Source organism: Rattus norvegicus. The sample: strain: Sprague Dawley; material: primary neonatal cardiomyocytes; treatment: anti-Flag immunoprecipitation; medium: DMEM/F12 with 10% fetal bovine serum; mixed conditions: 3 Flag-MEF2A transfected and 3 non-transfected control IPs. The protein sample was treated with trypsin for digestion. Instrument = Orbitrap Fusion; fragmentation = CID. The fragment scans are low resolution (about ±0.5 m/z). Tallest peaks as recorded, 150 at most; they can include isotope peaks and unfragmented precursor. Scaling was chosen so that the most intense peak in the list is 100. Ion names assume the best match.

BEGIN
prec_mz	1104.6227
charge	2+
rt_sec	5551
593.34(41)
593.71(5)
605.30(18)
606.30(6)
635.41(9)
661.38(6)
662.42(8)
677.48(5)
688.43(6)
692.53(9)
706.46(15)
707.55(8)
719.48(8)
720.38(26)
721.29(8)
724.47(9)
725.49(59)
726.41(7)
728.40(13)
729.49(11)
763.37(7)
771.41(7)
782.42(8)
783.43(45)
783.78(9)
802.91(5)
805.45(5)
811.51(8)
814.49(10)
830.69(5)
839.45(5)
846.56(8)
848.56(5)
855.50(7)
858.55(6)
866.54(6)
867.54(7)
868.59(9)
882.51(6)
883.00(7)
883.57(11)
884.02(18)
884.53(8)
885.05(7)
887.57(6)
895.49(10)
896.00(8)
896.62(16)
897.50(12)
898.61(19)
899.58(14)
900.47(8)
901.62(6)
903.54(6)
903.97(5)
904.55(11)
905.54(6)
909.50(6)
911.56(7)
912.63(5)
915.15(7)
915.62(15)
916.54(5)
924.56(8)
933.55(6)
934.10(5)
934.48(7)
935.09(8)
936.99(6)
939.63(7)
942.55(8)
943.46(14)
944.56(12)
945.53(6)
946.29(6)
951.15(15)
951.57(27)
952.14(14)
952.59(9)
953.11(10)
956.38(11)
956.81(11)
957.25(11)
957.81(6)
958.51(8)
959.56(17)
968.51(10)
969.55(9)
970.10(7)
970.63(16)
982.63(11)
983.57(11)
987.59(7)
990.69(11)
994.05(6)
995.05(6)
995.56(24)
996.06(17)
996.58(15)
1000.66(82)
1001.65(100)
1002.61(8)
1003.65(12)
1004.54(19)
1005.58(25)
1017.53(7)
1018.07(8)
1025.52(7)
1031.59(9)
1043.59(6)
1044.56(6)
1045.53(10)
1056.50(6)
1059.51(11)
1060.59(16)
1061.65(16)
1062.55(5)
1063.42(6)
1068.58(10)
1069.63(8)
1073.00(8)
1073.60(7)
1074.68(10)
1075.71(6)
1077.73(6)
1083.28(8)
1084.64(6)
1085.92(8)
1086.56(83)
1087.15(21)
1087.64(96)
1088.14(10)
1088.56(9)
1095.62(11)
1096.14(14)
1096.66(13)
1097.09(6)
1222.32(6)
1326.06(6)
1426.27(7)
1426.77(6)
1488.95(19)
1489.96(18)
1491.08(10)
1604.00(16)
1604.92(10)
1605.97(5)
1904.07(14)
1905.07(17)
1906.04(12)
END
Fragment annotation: 814.49 -> y7 | 943.46 -> y8 +E | 688.43 -> y9^2 +K(itraq8) | 1488.95 -> y10 +L | 1604.00 -> y11 +D | 605.30 -> b3 +(itraq8)-AND | 720.38 -> b4 +D | 805.45 -> a5 | 1095.62 -> p-18^2 | 606.30 -> b3 iso1 | 721.29 -> b4 iso1 | 1489.96 -> y10 iso1
First choice: (itraq8)-ANDDLK(itraq8)ENIAIVER (prob. 0.90)
Chemical formula: C81[13C]14H162N26[15N]2O31
Theoretical neutral mass: 2207.2371 Da
Bonds covered: 5 of 13
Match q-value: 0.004
Order not shown by the fragments: A1-D3, N8-R14